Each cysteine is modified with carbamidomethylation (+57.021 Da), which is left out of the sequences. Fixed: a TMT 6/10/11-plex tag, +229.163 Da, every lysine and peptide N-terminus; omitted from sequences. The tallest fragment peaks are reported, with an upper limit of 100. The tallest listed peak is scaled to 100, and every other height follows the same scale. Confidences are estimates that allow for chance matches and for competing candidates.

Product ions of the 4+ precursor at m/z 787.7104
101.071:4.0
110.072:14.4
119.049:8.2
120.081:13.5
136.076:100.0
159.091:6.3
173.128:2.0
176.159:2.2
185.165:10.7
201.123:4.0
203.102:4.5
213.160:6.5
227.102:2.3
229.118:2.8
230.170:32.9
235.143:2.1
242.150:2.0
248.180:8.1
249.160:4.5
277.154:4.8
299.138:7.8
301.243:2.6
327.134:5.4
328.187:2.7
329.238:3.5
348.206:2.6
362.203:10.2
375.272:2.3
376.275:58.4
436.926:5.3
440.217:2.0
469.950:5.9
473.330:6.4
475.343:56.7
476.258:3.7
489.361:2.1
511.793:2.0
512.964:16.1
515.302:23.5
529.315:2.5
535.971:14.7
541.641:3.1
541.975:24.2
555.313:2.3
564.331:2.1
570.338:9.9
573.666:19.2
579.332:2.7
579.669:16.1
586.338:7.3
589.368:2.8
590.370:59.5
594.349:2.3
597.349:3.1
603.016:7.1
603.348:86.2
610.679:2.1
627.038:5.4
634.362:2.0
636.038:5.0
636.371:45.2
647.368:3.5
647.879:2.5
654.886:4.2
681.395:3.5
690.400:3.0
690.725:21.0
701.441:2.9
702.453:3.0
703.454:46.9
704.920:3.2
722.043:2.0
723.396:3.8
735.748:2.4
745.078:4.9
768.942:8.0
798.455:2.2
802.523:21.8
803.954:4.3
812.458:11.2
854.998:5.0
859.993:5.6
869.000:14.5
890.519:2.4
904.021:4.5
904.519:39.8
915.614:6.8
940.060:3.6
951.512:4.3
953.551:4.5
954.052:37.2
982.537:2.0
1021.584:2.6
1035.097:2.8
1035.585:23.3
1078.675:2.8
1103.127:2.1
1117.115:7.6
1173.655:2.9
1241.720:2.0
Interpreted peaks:
136.08 imm Y
603.35 b13^3+
590.37 y3
376.28 y1
475.34 y2
703.45 y4
636.37 b14^3+
904.52 b13^2+
954.05 b14^2+
230.17 intact tag
541.98 b11^3+
515.30 b3
1035.59 b15^2+
802.52 y5
690.73 b15^3+
512.96 b10^3+
579.67 b12^3+
869.00 b12^2+
110.07 imm H
812.46 b11^2+
185.17 int LV-28
362.20 b5^2+
768.94 b10^2+
299.14 int YY-28
1117.12 b16^2+
586.34 b4
915.61 y6
213.16 int LV
469.95 b9^3+
859.99 b12-18^2+
327.13 int YY
436.93 b8^3+
745.08 b16^3+
277.15 int YL
249.16 int YL-28
951.51 b7
654.89 b8^2+
201.12 int SI
723.40 b5
476.26 b7^2+
329.24 b1
1173.66 b17^2+
1078.68 y7
229.12 int LD
328.19 int VLD
301.24 a1
173.13 int SI-28
440.22 int YYL
Likeliest peptide: VADAHLDKVESIAVYYLVLDVK
Confidence in the match: secure, 99%
Mods: only the fixed ones
Molecular formula: C138[13C]12H242N29[15N]3O40
Calculated monoisotopic mass: 3146.8200 Da
Error: -2.4 ppm
Explained intensity: 80%
Backbone bonds with an ion: 19 of 21
Order taken from the database: A2-D3, L6-D7

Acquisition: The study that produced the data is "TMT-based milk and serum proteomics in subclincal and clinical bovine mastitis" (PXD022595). The biological material was derived from Bos taurus. Naturally occurring bovine mastitis was studied by quantifying milk and serum proteome changes in healthy cows, cows with subclinical mastitis and cows with clinical mastitis. Samples from individual cows were TMT sixplex labelled together with a pooled internal standard and analysed by shotgun LC-MS/MS; these runs are the serum sets. Recorded for this sample: material: serum. Proteolysis: trypsin. Measured on Q Exactive.